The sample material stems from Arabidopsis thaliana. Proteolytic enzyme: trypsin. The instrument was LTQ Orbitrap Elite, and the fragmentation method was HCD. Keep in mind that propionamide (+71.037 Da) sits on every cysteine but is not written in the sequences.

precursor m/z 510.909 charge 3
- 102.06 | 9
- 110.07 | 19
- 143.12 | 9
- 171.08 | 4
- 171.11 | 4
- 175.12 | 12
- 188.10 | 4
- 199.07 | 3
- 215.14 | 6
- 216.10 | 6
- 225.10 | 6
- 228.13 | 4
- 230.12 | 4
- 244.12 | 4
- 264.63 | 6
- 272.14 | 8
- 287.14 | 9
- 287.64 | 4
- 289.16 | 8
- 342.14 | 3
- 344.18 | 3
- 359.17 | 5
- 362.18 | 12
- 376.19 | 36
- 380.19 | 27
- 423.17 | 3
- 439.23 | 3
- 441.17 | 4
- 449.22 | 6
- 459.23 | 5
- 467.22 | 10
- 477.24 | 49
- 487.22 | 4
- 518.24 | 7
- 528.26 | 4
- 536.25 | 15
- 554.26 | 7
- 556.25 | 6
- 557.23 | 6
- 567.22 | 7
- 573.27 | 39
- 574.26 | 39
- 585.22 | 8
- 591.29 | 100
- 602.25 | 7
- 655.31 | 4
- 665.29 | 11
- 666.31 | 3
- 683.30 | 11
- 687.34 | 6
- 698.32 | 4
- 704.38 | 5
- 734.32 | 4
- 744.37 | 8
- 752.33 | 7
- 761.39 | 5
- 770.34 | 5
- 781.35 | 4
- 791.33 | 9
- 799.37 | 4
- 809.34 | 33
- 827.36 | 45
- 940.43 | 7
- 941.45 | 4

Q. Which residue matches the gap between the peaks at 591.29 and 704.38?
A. The residue matching the gap of 113.09 is leucine or isoleucine (L/I), residue mass 113.08.

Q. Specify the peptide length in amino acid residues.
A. The peptide is 14 residues long.

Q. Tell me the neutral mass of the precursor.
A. M = (m/z − 1.00728) × 3 = 1529.705 Da.

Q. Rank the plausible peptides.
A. EIHSSESGLNTSNR
Conf.: firm, 99%

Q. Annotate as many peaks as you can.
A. 175.12 -> y1; 289.16 -> y2; 376.19 -> y3; 477.24 -> y4; 591.29 -> y5; 704.38 -> y6; 761.39 -> y7; 380.19 -> b3; 467.22 -> b4; 554.26 -> b5; 683.30 -> b6; 770.34 -> b7; 827.36 -> b8; 940.43 -> b9; 272.14 -> y2-NH3; 359.17 -> y3-NH3; 459.23 -> y4-H2O; 230.12 -> y4-H2O++; 573.27 -> y5-H2O; 574.26 -> y5-NH3; 287.14 -> y5-H2O++; 287.64 -> y5-NH3++; 687.34 -> y6-NH3; 344.18 -> y6-NH3++; 744.37 -> y7-NH3; 362.18 -> b3-H2O; 449.22 -> b4-H2O; 536.25 -> b5-H2O; 665.29 -> b6-H2O; 752.33 -> b7-H2O; 809.34 -> b8-H2O; 102.06 -> a1; 215.14 -> a2; 439.23 -> a4; 655.31 -> a6; 143.12 -> internal-GL-CO; 171.11 -> internal-GL; 188.10 -> internal-NT-CO; 216.10 -> internal-NT; 225.10 -> internal-HS; 228.13 -> internal-LN; 441.17 -> internal-HSSE; 110.07 -> imm H

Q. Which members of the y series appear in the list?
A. y1, y2, y3, y4, y5, y6 and y7.

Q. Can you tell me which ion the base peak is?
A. The peak at m/z 591.29 is y5: the last 5 residues (NTSNR), charge 1+.